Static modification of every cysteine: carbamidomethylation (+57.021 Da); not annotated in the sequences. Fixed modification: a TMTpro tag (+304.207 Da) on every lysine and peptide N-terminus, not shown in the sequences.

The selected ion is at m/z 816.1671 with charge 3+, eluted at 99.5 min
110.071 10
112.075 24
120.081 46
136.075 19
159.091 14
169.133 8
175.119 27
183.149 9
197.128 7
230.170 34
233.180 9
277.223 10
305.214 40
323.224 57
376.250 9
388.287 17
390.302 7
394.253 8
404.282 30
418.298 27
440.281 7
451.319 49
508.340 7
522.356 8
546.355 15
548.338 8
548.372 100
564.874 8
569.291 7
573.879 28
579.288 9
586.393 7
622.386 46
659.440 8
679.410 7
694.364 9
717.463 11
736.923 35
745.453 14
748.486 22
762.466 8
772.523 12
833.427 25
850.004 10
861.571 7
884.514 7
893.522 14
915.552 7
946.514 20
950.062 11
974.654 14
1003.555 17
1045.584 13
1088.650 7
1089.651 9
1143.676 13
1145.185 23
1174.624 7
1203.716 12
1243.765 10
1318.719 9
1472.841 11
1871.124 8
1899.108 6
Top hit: LQILSLRDNDLISLPK
P(correct): 0.99
Mods: only the fixed ones | Monoisotopic mass: 2445.4816 Da | Precursor error: -0.9 ppm | Share of listed intensity explained: 44% | Bond coverage: 13 of 15 | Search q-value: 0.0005 | Precursor neutral mass: 2445.479 Da | Stretches of unproven order: S5-R7
Fragment ions:
305.214	cleaved tag
390.302	a1
418.298	b1
451.319	y1
546.355	b2
548.372	y2
564.874	b7^2+
622.386	b8^2+
659.440	b3
679.410	b9^2+
736.923	b10^2+
748.486	y4
772.523	b4
850.004	b12^2+
861.571	y5
884.514	b13-H2O^2+
893.522	b13^2+
950.062	b14^2+
974.654	y6
1203.716	y8
1243.765	b8
1472.841	b10
1871.124	a14
1899.108	b14

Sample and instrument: The sample comes from Homo sapiens. Protease used: trypsin. Spectra were recorded on Orbitrap Exploris 480 using HCD fragmentation.